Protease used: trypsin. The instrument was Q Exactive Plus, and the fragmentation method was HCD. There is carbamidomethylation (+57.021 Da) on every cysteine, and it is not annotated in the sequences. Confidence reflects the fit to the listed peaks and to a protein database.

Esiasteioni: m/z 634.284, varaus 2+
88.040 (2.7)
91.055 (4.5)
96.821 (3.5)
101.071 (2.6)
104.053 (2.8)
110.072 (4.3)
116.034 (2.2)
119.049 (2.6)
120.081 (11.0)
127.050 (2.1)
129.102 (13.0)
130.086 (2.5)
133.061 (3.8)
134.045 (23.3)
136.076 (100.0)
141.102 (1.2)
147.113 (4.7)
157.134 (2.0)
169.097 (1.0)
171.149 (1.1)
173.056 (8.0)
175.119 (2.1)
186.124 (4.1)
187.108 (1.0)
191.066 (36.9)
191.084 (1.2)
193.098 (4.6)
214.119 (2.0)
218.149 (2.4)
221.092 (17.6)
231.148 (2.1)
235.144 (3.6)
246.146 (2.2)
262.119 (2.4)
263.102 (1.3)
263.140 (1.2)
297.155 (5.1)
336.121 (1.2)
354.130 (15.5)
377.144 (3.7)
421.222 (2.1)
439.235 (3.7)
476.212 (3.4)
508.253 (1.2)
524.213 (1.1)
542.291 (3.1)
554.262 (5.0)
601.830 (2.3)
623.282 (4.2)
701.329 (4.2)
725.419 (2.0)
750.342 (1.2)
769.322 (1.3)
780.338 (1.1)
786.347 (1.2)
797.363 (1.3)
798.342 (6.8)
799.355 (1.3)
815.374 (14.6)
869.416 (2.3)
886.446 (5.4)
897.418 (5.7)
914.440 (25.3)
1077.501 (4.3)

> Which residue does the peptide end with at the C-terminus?
Aspartate (D)

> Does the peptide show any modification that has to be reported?
None to report.

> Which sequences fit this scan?
KYFDFNVYGD (99%)

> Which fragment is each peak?
- immonium D, 88.04
- y1-H2O, 116.03
- immonium F, 120.08
- y1, 134.05
- immonium Y, 136.08
- y2-H2O, 173.06
- int NV-CO, 186.12
- y2, 191.07
- int YG-CO, 193.10
- int NV, 214.12
- int YG, 221.09
- int VY-CO, 235.14
- int FN, 262.12
- int FD, 263.10
- int VY, 263.14
- y3-H2O, 336.12
- y3, 354.13
- int DFN, 377.14
- b3-H2O, 421.22
- b3, 439.24
- int DFNV, 476.21
- int FDFN, 524.21
- b4, 554.26
- b5, 701.33
- b6-H2O, 797.36
- b6-NH3, 798.34
- b6, 815.37
- a7, 886.45
- b7-NH3, 897.42
- b7, 914.44
- b8, 1077.50

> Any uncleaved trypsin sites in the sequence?
Total missed: 1 (after K1).

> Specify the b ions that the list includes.
b3, b4, b5, b6, b7 and b8.

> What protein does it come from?
Lysine/arginine/ornithine-binding periplasmic protein (argT, P09551), residues 251 to 260.

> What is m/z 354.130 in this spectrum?
The peak at m/z 354.130 belongs to y3, i.e. the last 3 residues (YGD), charge 1+.